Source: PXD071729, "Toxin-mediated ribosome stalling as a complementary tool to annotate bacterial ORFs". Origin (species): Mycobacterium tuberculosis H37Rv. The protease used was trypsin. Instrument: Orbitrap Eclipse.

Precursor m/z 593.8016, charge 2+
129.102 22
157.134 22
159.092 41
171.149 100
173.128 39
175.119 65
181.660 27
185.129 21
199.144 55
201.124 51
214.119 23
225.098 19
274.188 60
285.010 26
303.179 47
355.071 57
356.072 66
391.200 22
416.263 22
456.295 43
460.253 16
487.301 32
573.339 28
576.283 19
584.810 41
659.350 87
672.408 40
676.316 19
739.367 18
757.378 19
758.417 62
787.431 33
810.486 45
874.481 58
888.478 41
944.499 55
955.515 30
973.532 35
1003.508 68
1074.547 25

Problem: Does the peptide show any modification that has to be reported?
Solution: No, none.

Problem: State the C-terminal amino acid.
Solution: Arginine (R)

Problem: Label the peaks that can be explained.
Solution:
* 175.119 = y1 +R
* 659.350 = y5
* 758.417 = y6 +V
* 944.499 = y7 +W
* 225.098 = b2-H2O
* 159.092 = W immonium

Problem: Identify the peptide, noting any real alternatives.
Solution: {"QNWVNQLER": 0.99}

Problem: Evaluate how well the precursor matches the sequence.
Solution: Error in ppm: -0.4 (calculated m/z 593.8018).

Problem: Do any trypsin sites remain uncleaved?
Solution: No.

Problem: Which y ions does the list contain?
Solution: y1, y5, y6 and y7.

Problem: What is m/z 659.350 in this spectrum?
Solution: Ion: y5. m/z: 659.350. Corresponds to the last 5 residues (NQLER), charge 1+.